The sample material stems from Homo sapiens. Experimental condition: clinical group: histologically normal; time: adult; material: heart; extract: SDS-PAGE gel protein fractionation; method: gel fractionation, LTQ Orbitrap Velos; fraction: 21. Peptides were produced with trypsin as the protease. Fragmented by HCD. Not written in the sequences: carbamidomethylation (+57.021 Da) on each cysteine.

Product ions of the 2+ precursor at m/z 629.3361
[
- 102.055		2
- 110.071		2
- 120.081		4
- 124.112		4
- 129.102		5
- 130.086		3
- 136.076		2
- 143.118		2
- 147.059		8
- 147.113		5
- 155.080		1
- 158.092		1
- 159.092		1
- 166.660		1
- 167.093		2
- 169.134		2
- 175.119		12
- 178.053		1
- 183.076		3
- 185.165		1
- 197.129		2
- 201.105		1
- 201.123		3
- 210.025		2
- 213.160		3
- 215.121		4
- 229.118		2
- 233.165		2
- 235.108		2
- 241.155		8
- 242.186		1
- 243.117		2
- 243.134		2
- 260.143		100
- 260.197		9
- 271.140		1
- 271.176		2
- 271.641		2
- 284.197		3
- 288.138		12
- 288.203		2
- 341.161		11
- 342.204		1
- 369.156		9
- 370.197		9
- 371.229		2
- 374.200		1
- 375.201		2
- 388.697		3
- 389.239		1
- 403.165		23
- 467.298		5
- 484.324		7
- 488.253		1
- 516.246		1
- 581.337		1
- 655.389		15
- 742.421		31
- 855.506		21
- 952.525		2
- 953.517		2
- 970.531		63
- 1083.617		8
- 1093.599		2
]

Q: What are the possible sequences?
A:
1. (carb)-MIDLSGNPVLR (almost certain, 99%)

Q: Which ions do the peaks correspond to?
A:
y1 +R 175.119
y2 +L 288.203
y4 +PV 484.324
y6 +GN 655.389
y7 +S 742.421
y8 +L 855.506
y9 +D 970.531
y10 +I 1083.617
b2 +(carb)-MI 288.138
b3 +D 403.165
b4 +L 516.246
y1-NH3 158.092
y2-NH3 271.176
y4-NH3 467.298
y5-NH3 581.337
y9-H2O 952.525
a1 147.059
a2 260.143
a4 488.253
internal PV-CO 169.134
internal VL-CO 185.165
internal PV 197.129
internal LS 201.123
internal VL 213.160
internal ID 229.118
internal IDL 342.204

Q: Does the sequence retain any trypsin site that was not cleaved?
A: Zero missed sites.

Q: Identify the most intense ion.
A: m/z 260.143 is identified as a2, representing the first 2 residues (MI), charge 1+, minus CO.